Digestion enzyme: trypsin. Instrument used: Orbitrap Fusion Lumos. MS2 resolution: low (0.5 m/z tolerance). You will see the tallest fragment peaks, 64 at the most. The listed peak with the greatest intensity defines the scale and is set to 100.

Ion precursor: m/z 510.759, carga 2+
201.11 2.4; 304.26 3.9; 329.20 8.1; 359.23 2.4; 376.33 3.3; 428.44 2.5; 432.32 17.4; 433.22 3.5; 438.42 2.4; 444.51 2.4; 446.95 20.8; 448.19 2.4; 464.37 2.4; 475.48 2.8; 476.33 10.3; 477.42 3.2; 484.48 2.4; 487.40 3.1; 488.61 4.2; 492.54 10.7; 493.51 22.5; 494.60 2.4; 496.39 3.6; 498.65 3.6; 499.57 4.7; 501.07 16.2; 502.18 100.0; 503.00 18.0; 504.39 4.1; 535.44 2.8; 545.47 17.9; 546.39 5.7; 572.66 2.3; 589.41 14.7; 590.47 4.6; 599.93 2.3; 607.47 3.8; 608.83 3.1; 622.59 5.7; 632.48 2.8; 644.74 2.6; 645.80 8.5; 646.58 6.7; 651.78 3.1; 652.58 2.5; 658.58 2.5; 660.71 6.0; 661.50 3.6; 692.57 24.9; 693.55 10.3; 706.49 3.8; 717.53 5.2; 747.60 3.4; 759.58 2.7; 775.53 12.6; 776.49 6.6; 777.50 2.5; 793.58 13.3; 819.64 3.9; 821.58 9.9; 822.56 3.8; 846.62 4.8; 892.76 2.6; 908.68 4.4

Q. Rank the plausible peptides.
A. GAAEFIQER
Certainty: almost certain
Other candidates: none

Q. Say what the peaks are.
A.
- 502.18: parent-H2O++
- 692.57: y5
- 446.95: y7++
- 545.47: y4
- 432.32: y3
- 589.41: b6
- 476.33: b5
- 693.55: y5 isotope
- 821.58: y6
- 329.20: b4
- 546.39: y4 isotope
- 717.53: b7
- 846.62: b8
- 590.47: b6 isotope
- 304.26: y2
- 822.56: y6 isotope
- 433.22: y3 isotope
- 477.42: b5 isotope

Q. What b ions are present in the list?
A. b4, b5, b6, b7 and b8.

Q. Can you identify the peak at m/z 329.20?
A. It is b4 at m/z 329.20: the first 4 residues (GAAE), charge 1+.

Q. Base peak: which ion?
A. m/z 502.18 represents parent-H2O++, namely the whole peptide after loss of water.

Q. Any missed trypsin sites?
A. No site was missed.